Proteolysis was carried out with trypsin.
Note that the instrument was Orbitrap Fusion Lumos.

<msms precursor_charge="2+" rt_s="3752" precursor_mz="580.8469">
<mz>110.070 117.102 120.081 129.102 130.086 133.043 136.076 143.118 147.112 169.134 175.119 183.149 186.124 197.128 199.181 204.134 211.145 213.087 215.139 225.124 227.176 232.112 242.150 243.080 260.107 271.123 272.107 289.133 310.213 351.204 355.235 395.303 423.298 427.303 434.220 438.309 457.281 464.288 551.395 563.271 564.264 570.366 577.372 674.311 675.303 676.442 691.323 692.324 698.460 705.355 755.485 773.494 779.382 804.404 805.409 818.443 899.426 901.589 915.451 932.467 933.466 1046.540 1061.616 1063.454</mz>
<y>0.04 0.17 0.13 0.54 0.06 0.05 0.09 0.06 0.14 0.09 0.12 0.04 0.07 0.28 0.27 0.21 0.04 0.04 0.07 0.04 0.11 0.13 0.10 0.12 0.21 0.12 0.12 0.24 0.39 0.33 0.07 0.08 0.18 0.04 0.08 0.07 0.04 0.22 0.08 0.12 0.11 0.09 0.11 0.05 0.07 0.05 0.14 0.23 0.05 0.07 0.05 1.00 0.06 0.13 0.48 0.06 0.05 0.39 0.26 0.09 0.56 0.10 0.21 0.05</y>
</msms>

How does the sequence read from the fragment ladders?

The neutral mass calculated from the precursor m/z 580.8469 and charge 2+ is 1159.679 Da.

y series read C-terminus first; origin at water plus a proton (19.018):
y1 147.112: +128.094 = K
y2 204.134: +57.022 = G
y3 351.204: +147.070 = F
y4 464.288: +113.084 = L/I
y5 577.372: +113.084 = L/I
y6 676.442: +99.070 = V
y7 773.494: +97.052 = P
y8 901.589: +128.095 = K
y9 1061.616: +160.027 = C(+57.02)
What remains between the final y ion and the whole peptide (MH+)? 99.07 = V

The spectrum matches VC(cam)KPVIIFGK, whose calculated mass is 1159.679 Da. The masses do not tell L from I, so that choice is not read from the ladders.

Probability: 99%
Matched peaks:
- 120.081: immonium F
- 129.102: y1-H2O
- 130.086: y1-NH3
- 133.043: immonium C(cam)
- 147.112: y1
- 186.124: y2-H2O
- 204.134: y2
- 232.112: a2
- 260.107: b2
- 310.213: internal PVI
- 351.204: y3
- 423.298: internal PVII
- 438.309: internal KPVI
- 464.288: y4
- 570.366: internal PVIIF
- 577.372: y5
- 676.442: y6
- 773.494: y7
- 901.589: y8
- 1061.616: y9